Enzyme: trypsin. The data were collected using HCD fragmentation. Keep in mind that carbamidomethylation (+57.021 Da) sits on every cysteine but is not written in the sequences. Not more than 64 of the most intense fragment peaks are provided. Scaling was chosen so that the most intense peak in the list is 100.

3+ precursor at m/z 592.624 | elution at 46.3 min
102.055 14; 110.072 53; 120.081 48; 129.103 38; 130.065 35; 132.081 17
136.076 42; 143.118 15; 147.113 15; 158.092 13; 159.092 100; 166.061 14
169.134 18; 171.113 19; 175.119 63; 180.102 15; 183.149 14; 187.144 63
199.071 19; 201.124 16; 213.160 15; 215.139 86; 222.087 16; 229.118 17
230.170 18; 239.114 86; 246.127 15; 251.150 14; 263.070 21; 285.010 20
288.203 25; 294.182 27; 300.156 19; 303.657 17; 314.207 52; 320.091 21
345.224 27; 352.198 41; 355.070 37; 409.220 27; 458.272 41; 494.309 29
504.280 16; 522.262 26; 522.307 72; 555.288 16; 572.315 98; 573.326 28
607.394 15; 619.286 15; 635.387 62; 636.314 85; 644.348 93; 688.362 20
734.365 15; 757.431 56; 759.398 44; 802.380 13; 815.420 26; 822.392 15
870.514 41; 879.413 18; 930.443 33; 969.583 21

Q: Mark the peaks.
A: 110.072: imm. H | 158.092: y(1)-NH3 | 159.092: imm. W | 175.119: y(1) | 239.114: b(2) | 288.203: y(2) | 320.091: internal M[+15.9949]DG | 352.198: b(3) | 409.220: b(4) | 458.272: y(4)-CH4SO | 494.309: a(5) | 522.307: b(5) | 572.315: y(5)-CH4SO | 607.394: a(6) | 619.286: y(5)-NH3 | 635.387: b(6) | 636.314: y(5) | 815.420: y(7)-CH4SO | 822.392: y(6) | 879.413: y(7) | 930.443: y(8)-CH4SO

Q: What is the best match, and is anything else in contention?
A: THLGLIM[+15.9949]DGWNSM[+15.9949]IR [99%]

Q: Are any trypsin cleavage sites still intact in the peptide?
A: None.

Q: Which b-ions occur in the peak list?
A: b2, b3, b4, b5 and b6.

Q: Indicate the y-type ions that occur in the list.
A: y1, y2, y5, y6 and y7.

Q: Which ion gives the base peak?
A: m/z 159.092 = imm. W; the immonium ion of tryptophan.